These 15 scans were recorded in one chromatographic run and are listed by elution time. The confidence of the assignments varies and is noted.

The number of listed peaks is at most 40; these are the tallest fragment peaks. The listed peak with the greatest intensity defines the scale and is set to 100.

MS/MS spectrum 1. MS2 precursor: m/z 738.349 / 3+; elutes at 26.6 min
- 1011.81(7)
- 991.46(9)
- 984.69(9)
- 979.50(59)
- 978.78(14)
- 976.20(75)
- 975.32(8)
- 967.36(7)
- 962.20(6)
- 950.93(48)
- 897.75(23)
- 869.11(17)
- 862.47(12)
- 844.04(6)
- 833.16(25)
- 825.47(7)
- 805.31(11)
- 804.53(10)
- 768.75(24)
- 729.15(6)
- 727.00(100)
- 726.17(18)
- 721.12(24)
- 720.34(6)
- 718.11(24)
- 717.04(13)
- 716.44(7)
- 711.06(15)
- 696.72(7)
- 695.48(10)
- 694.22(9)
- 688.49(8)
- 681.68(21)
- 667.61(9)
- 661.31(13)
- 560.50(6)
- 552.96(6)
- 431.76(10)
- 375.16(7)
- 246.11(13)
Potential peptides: no peptide assigned

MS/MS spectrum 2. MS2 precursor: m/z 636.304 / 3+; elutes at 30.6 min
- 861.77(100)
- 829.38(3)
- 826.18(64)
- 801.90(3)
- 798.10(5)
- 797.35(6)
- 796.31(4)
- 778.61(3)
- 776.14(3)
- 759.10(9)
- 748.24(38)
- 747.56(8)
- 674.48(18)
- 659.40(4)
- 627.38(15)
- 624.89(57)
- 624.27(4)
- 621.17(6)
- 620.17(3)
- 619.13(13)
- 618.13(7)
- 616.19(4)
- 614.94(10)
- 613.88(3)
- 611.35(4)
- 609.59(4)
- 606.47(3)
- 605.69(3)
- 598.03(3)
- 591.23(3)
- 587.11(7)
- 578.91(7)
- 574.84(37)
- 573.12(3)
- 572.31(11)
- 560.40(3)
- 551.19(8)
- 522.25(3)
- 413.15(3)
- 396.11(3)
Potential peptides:
* GQAGVM(+15.99)GFP(+15.99)GP(+15.99)KGTAGEP(+15.99)GK, 0.35
What each peak is: {"861.77": "y18 2+", "826.18": "y17 2+", "748.24": "y15 2+", "574.84": "y18 3+", "674.48": "y14 2+", "572.31": "y12 2+", "551.19": "y17 3+", "797.35": "y16 2+", "560.40": "b6", "413.15": "b5"}

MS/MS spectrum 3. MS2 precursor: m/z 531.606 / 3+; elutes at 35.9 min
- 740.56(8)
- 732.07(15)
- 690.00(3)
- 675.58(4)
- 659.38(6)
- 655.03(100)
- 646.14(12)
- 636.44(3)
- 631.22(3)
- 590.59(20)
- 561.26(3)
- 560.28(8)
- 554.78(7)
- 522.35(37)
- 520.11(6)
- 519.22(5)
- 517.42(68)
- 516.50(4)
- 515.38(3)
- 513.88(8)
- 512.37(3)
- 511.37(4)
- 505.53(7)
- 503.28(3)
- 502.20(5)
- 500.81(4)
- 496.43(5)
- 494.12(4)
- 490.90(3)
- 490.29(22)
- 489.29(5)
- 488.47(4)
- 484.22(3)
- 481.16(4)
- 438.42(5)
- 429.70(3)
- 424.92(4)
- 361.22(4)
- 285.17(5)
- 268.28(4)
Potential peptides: no peptide assigned

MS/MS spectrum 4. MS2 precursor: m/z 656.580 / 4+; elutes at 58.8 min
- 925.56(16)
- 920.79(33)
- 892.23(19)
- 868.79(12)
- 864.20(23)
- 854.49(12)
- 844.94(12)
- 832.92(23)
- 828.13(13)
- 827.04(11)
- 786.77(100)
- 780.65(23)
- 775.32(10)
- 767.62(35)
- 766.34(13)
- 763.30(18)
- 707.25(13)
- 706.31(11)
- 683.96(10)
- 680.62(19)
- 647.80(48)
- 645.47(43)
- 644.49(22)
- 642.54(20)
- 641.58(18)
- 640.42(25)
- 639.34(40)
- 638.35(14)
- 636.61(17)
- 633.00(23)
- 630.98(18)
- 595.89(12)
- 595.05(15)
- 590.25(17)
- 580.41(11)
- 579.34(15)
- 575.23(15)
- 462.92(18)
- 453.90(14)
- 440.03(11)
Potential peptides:
* (+57.02)-KIQHELEEAEERADIAESQVNK, 0.10
* K(+57.02)IQHELEEAEERADIAESQVNK, 0.05
* KIQH(+57.02)ELEEAEERADIAESQVNK, 0.05
* KLQH(+57.02)ELEEAEERADIAESQVNK, 0.05
What each peak is for the leading candidate: {"780.65": "y14 2+", "633.00": "b10 2+", "680.62": "y12 2+", "575.23": "y5", "844.94": "y15 2+", "775.32": "y7"}

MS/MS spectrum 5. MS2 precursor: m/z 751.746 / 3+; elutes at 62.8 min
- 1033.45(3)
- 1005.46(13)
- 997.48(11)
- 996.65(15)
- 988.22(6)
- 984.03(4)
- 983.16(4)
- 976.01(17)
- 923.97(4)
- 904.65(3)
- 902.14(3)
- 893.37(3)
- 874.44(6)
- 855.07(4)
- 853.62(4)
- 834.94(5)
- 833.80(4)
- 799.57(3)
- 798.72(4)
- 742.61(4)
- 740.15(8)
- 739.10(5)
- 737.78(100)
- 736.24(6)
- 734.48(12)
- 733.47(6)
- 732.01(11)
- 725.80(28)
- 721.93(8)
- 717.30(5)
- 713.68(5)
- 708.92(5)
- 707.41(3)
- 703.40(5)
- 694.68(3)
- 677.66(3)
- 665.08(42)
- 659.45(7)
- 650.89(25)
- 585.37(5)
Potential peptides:
* FNPSVLKDSALSTHK(+43.01)PIEVK, 0.25
* FNPSVLK(+43.01)DSALSTHKPIEVK, 0.05
Positional isomers that this scan does not fully resolve.
What each peak is for the leading candidate: {"665.08": "y18 3+", "725.80": "y13-H2O 2+ or y13-NH3 2+", "996.65": "y18 2+", "734.48": "y13 2+", "585.37": "y5", "834.94": "b15 2+", "855.07": "y15 2+", "904.65": "y16 2+"}

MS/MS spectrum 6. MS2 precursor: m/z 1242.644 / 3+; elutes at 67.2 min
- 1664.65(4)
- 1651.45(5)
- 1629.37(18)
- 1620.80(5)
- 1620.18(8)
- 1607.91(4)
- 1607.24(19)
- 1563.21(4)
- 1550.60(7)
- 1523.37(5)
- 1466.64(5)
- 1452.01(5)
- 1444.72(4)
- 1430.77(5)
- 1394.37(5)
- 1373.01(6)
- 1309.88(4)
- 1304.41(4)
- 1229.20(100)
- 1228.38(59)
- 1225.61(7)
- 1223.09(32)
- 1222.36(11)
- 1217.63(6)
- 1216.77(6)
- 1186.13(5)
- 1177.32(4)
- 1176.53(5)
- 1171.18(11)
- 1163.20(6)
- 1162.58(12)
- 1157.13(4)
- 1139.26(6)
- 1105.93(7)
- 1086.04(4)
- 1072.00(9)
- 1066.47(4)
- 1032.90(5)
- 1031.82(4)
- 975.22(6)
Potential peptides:
* VVANSPANADYQERFN(+0.98)PSVLKDSALSTHKPIEVK, 0.20
* VVANSPANADYQ(+0.98)ERFNPSVLKDSALSTHKPIEVK, 0.15
* VVANSPANADYQER(+0.98)FNPSVLKDSALSTHKPIEVK, 0.10
* VVAN(+0.98)SPANADYQERFNPSVLKDSALSTHKPIEVK, 0.05
Positional isomers that this scan does not fully resolve.
What each peak is for the leading candidate: {"1223.09": "y11", "1620.18": "b30 2+", "975.22": "y18 2+", "1394.37": "y24 2+", "1452.01": "y25 2+", "1309.88": "y12"}

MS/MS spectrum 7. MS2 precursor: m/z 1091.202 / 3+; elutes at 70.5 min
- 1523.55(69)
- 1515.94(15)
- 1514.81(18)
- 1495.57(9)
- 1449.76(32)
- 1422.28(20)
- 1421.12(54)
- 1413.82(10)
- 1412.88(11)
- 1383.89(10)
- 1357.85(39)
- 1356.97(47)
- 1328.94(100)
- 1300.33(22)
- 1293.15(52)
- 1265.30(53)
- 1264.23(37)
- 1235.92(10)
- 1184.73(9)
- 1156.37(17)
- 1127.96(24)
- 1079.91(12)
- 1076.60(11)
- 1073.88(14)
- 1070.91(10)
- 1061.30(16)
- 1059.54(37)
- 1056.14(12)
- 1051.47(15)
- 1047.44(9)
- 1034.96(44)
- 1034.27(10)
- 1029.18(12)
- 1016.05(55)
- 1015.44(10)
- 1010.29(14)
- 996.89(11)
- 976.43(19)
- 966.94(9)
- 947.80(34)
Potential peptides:
* (+57.02)-GIGFGQGAGC(+57.02)LSTDTGEHLGLQFQQSPKPAR, 0.15
* GIGFGQGAGC(+57.02)LSTDTGEH(+57.02)LGLQFQQSPKPAR, 0.05
* GIGFGQGAGC(+57.02)LSTD(+57.02)TGEHLGLQFQQSPKPAR, 0.05
Positional isomers that this scan does not fully resolve.
What each peak is for the leading candidate: {"1421.12": "y27 2+", "1356.97": "y12", "1357.85": "y12 isotope", "1264.23": "y23 2+", "947.80": "y17 2+ or y27 3+"}

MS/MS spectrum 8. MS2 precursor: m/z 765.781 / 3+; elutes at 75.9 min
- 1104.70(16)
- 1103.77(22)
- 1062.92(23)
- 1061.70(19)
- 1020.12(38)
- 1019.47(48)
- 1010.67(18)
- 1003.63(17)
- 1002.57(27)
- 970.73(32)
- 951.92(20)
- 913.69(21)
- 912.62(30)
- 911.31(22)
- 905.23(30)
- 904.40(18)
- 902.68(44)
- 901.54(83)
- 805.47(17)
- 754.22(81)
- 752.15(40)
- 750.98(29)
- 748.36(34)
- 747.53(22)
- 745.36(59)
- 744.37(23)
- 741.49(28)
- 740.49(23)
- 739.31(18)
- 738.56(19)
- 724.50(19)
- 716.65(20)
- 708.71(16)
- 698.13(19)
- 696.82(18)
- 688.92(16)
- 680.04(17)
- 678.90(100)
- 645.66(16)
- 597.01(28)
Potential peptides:
* (+57.02)-LSVDLRPLKITTPLTDQTVK, 0.35
What each peak is: {"901.54": "y8", "1019.47": "y18 2+", "902.68": "y8 isotope", "912.62": "y16 2+", "741.49": "b6", "597.01": "b10 2+", "1002.57": "y9", "911.31": "b16 2+", "1103.77": "y10", "698.13": "b12 2+", "724.50": "b6-NH3", "1061.70": "b9-H2O", "1003.63": "y9 isotope", "688.92": "b12-H2O 2+", "1104.70": "y10 isotope"}

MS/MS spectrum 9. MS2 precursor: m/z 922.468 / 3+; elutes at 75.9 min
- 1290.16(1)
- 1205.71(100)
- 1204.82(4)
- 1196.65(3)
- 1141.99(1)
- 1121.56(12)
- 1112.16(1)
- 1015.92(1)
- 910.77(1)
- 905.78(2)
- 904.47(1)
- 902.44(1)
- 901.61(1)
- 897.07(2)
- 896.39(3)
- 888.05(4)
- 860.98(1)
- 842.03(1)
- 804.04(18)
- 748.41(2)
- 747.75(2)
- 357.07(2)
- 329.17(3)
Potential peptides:
* VSGLPAPDVSWYLN(+0.98)GRPVQSDELHK, 0.30
What each peak is: {"804.04": "y21 3+", "329.17": "a4", "897.07": "b17-H2O 2+", "357.07": "b4"}

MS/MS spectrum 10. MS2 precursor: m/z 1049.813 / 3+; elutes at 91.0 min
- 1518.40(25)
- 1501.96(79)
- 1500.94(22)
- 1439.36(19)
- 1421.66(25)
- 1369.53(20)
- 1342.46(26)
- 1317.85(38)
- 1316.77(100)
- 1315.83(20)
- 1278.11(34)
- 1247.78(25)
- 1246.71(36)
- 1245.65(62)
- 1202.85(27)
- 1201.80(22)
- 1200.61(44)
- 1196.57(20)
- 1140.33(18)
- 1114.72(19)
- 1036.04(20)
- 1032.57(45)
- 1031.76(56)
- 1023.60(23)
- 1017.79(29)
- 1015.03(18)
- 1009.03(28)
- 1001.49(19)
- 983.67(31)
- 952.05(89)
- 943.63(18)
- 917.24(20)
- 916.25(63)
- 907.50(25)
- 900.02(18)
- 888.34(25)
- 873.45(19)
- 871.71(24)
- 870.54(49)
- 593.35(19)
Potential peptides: unassigned

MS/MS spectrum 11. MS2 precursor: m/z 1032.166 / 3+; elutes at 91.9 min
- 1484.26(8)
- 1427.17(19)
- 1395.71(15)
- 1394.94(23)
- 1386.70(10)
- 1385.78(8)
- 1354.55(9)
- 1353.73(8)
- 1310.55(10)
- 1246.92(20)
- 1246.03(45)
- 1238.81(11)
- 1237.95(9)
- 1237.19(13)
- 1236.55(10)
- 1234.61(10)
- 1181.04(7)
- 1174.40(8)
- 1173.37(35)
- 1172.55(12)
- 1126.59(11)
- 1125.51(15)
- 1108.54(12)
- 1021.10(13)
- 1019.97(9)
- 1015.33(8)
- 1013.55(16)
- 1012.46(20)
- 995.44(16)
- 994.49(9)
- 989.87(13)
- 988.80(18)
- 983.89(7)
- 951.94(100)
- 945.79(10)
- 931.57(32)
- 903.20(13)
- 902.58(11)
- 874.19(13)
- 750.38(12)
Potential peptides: not identified

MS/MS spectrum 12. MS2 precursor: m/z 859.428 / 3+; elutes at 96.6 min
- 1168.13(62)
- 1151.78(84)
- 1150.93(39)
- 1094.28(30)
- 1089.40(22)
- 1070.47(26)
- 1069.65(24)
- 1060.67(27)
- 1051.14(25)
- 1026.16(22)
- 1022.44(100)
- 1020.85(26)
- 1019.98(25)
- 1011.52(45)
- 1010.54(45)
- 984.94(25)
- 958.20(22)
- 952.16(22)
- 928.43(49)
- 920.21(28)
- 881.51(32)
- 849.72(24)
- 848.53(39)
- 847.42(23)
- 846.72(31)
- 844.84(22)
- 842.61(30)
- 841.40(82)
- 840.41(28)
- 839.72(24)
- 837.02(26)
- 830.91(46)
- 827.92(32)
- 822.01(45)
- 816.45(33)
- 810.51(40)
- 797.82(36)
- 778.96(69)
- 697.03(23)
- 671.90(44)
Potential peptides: not identified

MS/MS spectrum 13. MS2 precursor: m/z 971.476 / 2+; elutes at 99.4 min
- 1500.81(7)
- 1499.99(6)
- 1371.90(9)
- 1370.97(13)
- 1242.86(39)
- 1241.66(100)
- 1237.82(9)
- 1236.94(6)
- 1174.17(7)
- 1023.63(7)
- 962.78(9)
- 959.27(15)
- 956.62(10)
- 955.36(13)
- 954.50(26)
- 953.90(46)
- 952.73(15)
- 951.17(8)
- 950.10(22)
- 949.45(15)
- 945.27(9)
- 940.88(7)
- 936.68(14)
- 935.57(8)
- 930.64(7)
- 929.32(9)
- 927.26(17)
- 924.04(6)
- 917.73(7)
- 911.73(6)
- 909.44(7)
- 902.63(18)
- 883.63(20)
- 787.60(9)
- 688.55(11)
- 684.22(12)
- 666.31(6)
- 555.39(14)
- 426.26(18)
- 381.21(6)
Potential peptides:
* QQE(+57.02)EEPEIDVWELLK, 0.40
* (+57.02)-QQEEEPEIDVWELLK, 0.15
* QQEE(+57.02)EPEIDVWELLK, 0.05
Positional isomers that this scan does not fully resolve.
What each peak is for the leading candidate: {"1241.66": "y10", "1242.86": "y10 isotope", "902.63": "y7", "426.26": "b3-NH3", "927.26": "b7", "555.39": "b4-NH3", "1370.97": "y11", "684.22": "b5-NH3", "688.55": "y5", "1371.90": "y11 isotope", "1237.82": "b10-NH3", "787.60": "y6", "962.78": "precursor-H2O 2+", "1023.63": "b8-NH3", "909.44": "b7-H2O", "1500.81": "y12 isotope", "1499.99": "y12"}

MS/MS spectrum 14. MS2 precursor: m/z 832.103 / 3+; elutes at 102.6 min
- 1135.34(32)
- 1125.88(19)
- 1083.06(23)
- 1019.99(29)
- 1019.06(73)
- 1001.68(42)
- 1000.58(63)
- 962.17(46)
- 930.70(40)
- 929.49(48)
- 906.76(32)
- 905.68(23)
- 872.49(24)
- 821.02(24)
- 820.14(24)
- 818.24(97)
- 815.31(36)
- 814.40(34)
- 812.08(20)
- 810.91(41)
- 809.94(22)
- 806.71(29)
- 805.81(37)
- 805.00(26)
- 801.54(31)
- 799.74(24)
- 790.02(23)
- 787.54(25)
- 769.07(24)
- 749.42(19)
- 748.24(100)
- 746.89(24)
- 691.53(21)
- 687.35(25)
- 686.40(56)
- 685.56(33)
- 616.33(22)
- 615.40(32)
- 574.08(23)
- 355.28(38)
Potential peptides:
* (+43.01)-SSLKLLSNLFANYAGADAPADKGK, 0.30
What each peak is: {"748.24": "b13 2+ or y15 2+", "1000.58": "y11", "686.40": "y7", "929.49": "y10", "962.17": "y19 2+", "1001.68": "y11 isotope", "685.56": "b6", "615.40": "y6", "801.54": "y8", "805.00": "y16 2+", "687.35": "y7 isotope", "872.49": "y9", "574.08": "b10 2+", "1083.06": "y21 2+", "905.68": "y18 2+"}

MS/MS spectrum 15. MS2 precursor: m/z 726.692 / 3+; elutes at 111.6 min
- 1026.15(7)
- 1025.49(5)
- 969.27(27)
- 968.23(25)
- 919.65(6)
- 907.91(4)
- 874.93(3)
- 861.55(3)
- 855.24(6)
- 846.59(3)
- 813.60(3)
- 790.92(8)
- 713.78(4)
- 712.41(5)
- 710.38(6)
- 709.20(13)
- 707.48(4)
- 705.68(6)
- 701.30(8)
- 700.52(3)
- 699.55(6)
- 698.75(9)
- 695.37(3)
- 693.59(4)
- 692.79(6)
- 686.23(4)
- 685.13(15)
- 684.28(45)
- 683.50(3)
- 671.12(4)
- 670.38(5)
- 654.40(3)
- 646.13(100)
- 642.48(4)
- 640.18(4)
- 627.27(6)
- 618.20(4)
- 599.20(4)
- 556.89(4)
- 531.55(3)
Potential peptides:
* GADPEETILN(+0.98)AFKVFDPEGK, 0.80
What each peak is: {"646.13": "y17 3+", "684.28": "y18 3+", "968.23": "y17 2+", "790.92": "y14 2+", "855.24": "y15 2+", "813.60": "b8"}

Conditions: The sample comes from Mus musculus. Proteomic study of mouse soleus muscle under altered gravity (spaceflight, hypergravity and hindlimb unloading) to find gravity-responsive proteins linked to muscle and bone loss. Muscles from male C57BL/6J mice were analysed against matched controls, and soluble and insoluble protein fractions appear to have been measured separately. Peptides were generated by digestion with trypsin. The data come from LTQ Orbitrap Elite. Fragment tolerance: 0.5 m/z.